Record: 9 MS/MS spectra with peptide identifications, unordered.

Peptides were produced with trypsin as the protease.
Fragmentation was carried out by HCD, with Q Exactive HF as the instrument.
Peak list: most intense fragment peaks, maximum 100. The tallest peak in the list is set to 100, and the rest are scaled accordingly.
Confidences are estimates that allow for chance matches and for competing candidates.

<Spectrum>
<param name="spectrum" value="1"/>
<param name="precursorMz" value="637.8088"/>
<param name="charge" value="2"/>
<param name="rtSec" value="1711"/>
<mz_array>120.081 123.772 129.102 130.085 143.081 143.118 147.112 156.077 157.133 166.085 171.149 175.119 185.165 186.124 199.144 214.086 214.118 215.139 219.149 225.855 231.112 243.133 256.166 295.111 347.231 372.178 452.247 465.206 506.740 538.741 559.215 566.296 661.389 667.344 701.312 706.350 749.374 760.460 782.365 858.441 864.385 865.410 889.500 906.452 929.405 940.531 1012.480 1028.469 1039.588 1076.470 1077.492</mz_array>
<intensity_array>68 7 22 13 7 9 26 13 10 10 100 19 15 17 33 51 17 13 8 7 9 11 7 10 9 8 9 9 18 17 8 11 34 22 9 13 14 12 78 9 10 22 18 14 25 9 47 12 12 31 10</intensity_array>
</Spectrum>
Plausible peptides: {"VVFM(ox)DTNTGFK": "firm"}
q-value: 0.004; Neutral mass: 1273.603 Da
Explained peaks: imm. F at 120.081 | y1-H2O at 129.102 | y1-NH3 at 130.085 | y1 at 147.112 | a2 at 171.149 | b2 at 199.144 | internal FM(ox) at 295.111 | y4 at 452.247 | y8(2+) at 465.206 | y9-CH4SO(2+) at 506.740 | y9(2+) at 538.741 | y5 at 566.296 | y6 at 667.344 | y7 at 782.365 | y8-CH4SO at 865.410 | y8 at 929.405 | y9-CH4SO at 1012.480 | y9 at 1076.470

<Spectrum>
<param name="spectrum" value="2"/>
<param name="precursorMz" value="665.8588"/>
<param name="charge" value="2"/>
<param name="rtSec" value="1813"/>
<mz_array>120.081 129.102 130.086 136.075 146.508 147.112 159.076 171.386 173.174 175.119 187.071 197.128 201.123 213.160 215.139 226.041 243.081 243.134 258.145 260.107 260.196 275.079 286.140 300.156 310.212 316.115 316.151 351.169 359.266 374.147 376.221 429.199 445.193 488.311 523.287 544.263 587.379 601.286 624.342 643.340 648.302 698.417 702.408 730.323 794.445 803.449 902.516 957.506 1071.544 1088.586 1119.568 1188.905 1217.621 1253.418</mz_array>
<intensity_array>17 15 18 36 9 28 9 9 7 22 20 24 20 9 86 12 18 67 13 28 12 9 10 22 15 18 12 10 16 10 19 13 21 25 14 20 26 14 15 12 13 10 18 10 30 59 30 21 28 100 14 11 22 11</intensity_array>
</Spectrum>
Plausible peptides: {"IEGEVTDVEVLK": "firm"}
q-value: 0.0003; Neutral mass: 1329.703 Da
Explained peaks: y1-H2O at 129.102 | y1-NH3 at 130.086 | y1 at 147.112 | internal EG-CO at 159.076 | internal EG at 187.071 | internal VT at 201.123 | internal VL at 213.160 | a2 at 215.139 | b2 at 243.134 | y2 at 260.196 | internal GEV at 286.140 | b3 at 300.156 | internal EGE at 316.115 | internal VTD at 316.151 | y3 at 359.266 | b4 at 429.199 | internal EVTD at 445.193 | y4 at 488.311 | y5 at 587.379 | y6 at 702.408 | y7 at 803.449 | y8 at 902.516 | y10-NH3 at 1071.544 | y10 at 1088.586 | y11 at 1217.621

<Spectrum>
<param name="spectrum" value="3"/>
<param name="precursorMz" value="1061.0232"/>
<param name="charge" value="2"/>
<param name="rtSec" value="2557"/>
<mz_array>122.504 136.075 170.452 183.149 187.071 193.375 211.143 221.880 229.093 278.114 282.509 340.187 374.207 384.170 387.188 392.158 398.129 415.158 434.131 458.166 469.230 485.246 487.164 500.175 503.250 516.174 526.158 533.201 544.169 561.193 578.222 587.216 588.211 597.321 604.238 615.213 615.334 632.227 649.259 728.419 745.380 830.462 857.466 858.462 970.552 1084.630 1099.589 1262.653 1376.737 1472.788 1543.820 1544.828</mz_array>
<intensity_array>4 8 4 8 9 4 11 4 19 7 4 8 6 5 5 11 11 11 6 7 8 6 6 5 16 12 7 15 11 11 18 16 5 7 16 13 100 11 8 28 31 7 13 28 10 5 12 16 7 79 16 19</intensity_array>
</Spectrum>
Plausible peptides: {"GENNYAPLYELELPLEEK": "firm"}
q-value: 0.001; Neutral mass: 2120.032 Da
Explained peaks: imm. Y at 136.075 | internal PL-CO at 183.149 | b2 at 187.071 | internal PL at 211.143 | internal NN at 229.093 | internal NY at 278.114 | internal ELP at 340.187 | internal PLY at 374.207 | y3-H2O at 387.188 | internal NNY at 392.158 | b4-NH3 at 398.129 | b4 at 415.158 | internal PLEE at 469.230 | internal PLYE at 503.250 | b5-NH3 at 561.193 | b5 at 578.222 | y5-H2O at 597.321 | y5 at 615.334 | b6-NH3 at 632.227 | b6 at 649.259 | y6 at 728.419 | internal PLYELE at 745.380 | y7 at 857.466 | y8 at 970.552 | y9 at 1099.589 | y10 at 1262.653 | y12 at 1472.788 | y13 at 1543.820 | y13 13C at 1544.828

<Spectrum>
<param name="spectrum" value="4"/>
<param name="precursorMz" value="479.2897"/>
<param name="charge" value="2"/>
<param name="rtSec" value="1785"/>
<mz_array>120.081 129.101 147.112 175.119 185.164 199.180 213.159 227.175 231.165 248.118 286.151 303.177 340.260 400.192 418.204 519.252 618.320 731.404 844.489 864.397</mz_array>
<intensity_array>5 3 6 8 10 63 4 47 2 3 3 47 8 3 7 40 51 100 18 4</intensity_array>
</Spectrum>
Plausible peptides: {"ILLVTDGAR": "firm"}
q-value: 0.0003; Source protein: Laminin subunit alpha-5 (LAMA5, O15230); Neutral mass: 956.565 Da
Explained peaks: y1 at 175.119 | internal LV-CO at 185.164 | a2 at 199.180 | internal LV at 213.159 | b2 at 227.175 | y3-NH3 at 286.151 | y3 at 303.177 | b3 at 340.260 | y4-H2O at 400.192 | y4 at 418.204 | y5 at 519.252 | y6 at 618.320 | y7 at 731.404 | y8 at 844.489

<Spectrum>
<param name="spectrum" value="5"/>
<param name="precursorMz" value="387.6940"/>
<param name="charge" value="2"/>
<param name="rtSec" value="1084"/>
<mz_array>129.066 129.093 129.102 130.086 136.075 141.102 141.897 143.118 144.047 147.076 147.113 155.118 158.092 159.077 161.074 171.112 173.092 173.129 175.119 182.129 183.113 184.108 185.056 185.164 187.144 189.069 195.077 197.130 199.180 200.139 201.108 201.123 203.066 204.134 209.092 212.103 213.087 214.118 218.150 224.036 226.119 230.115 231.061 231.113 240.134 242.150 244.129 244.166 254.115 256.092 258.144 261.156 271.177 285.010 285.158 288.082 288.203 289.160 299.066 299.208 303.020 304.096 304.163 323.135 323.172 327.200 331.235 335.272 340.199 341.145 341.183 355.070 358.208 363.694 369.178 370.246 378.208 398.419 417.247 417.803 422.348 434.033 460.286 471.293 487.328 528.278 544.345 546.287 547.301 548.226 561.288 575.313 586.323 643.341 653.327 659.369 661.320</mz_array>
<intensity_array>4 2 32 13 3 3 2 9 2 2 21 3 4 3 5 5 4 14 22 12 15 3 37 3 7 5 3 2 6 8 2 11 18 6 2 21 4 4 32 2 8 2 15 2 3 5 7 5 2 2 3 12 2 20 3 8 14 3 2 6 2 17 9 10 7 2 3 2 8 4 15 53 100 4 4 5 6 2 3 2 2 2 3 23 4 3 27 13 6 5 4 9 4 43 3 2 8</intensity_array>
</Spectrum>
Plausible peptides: {"MGDIPNK": "firm"}
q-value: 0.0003; Neutral mass: 773.373 Da
Explained peaks: y1-H2O at 129.102 | y1-NH3 at 130.086 | y1 at 147.113 | a2 at 161.074 | b2 at 189.069 | y2-NH3 at 244.129 | y2 at 261.156 | b3 at 304.096 | y3-H2O at 340.199 | y3-NH3 at 341.183 | y3 at 358.208 | y4 at 471.293 | y5 at 586.323 | y6 at 643.341

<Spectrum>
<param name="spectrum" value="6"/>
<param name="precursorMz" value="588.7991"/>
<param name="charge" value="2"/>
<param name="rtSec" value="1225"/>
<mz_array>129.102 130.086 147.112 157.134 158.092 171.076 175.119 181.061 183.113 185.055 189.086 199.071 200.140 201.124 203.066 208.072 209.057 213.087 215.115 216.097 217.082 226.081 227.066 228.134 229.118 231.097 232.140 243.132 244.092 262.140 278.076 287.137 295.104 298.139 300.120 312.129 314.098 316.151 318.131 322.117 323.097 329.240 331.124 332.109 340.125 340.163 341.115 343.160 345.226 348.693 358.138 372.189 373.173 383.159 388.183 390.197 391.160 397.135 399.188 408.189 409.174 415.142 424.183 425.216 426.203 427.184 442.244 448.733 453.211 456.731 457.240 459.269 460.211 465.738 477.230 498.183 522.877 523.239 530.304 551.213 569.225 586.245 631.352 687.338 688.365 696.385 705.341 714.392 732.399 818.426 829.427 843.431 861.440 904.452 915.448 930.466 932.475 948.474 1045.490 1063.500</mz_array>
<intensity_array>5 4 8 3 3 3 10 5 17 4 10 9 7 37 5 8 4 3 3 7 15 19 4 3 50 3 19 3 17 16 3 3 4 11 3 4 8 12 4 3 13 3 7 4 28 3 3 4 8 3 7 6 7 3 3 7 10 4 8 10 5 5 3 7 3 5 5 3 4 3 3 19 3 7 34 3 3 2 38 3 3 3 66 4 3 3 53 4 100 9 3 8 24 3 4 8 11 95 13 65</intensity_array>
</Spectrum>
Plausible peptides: {"IDSETTANIGR": "firm"}
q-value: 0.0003; Neutral mass: 1175.584 Da
Explained peaks: y1-NH3 at 158.092 | y1 at 175.119 | internal DS-H2O at 185.055 | internal SE-CO at 189.086 | internal SE-H2O at 199.071 | internal NI-CO at 200.140 | a2 at 201.124 | internal DS at 203.066 | internal ET-H2O at 213.087 | y2-NH3 at 215.115 | internal SE at 217.082 | internal NI at 228.134 | b2 at 229.118 | internal ET at 231.097 | y2 at 232.140 | internal TAN at 287.137 | b3-H2O at 298.139 | internal SET-H2O at 300.120 | internal DSE-H2O at 314.098 | b3 at 316.151 | internal SET at 318.131 | internal DSE at 332.109 | y3 at 345.226 | internal TTAN at 388.183 | b4-H2O at 427.184 | y4-NH3 at 442.244 | y4 at 459.269 | y9-H2O(2+) at 465.738 | y5 at 530.304 | y6 at 631.352 | y7-H2O at 714.392 | y7 at 732.399 | y8-H2O at 843.431 | y8 at 861.440 | y9-H2O at 930.466 | y9 at 948.474 | y10-H2O at 1045.490 | y10 at 1063.500

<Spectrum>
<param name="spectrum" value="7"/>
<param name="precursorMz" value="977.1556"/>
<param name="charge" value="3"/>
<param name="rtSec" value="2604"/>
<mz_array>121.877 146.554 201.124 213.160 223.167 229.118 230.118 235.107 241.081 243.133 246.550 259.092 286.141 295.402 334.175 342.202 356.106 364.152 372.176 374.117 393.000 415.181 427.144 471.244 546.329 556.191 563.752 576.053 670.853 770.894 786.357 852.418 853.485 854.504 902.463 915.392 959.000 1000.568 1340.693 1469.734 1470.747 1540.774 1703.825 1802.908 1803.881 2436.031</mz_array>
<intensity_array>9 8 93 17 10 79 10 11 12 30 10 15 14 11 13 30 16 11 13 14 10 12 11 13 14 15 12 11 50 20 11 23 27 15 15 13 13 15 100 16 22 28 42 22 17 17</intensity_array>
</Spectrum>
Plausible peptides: {"DILEEEDAVIVYAEPDQFHAVQSALK": "good"}
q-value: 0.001; Neutral mass: 2928.445 Da
Explained peaks: a2 at 201.124 | internal VI at 213.160 | b2 at 229.118 | internal YA at 235.107 | internal EE-H2O at 241.081 | internal LE at 243.133 | internal EE at 259.092 | internal DAV at 286.141 | internal VYA at 334.175 | b3 at 342.202 | internal EED-H2O at 356.106 | internal YAE at 364.152 | internal LEE at 372.176 | internal EED at 374.117 | internal EDAV at 415.181 | b4 at 471.244 | y5 at 546.329 | y12(2+) at 670.853 | y14(2+) at 770.894 | y15(2+) at 852.418 | y8 at 853.485 | b8 at 915.392 | y9 at 1000.568 | y12 at 1340.693 | y13 at 1469.734 | y13 13C at 1470.747 | y14 at 1540.774 | y15 at 1703.825 | y16 at 1802.908

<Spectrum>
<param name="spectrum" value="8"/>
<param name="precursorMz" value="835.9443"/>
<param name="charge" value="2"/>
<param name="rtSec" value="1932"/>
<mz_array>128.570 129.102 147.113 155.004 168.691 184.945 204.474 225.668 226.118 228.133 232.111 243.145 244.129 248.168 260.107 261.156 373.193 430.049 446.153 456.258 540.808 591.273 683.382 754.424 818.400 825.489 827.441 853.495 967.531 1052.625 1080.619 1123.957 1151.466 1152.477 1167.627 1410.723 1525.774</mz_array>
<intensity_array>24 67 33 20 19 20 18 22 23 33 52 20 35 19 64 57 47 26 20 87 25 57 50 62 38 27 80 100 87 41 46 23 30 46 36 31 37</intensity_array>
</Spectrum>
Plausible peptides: {"RAIDNLAVNLSNENK": "firm"}
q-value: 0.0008; Neutral mass: 1669.874 Da
Explained peaks: y1-H2O at 129.102 | y1 at 147.113 | internal NL at 228.133 | y2-H2O at 243.145 | y2-NH3 at 244.129 | y2 at 261.156 | b4 at 456.258 | b10(2+) at 540.808 | y5 at 591.273 | b6 at 683.382 | b7 at 754.424 | y7 at 818.400 | a8 at 825.489 | precursor-NH3(2+) at 827.441 | b8 at 853.495 | b9 at 967.531 | a10 at 1052.625 | b10 at 1080.619 | b11 at 1167.627 | b13 at 1410.723

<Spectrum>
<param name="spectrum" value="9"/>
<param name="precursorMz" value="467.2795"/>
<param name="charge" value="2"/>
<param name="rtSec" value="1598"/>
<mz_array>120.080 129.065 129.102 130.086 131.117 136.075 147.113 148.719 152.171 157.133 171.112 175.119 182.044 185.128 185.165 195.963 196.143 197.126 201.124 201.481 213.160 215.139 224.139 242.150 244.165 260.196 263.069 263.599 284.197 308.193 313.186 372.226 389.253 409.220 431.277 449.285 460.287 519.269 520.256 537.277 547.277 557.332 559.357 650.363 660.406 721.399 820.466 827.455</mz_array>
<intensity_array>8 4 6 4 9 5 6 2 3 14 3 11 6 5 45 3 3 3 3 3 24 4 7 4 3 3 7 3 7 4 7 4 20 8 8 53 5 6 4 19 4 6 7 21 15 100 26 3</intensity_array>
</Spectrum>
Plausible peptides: {"IVAIQYAR": "firm"}
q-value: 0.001; Neutral mass: 932.544 Da
Explained peaks: imm. Y at 136.075 | internal AI-CO at 157.133 | internal VA at 171.112 | y1 at 175.119 | internal AI at 185.128 | a2 at 185.165 | b2 at 213.160 | internal IQ at 242.150 | b3 at 284.197 | internal AIQ at 313.186 | y3 at 409.220 | y4-H2O at 519.269 | y4-NH3 at 520.256 | y4 at 537.277 | y5 at 650.363 | y6 at 721.399 | y7 at 820.466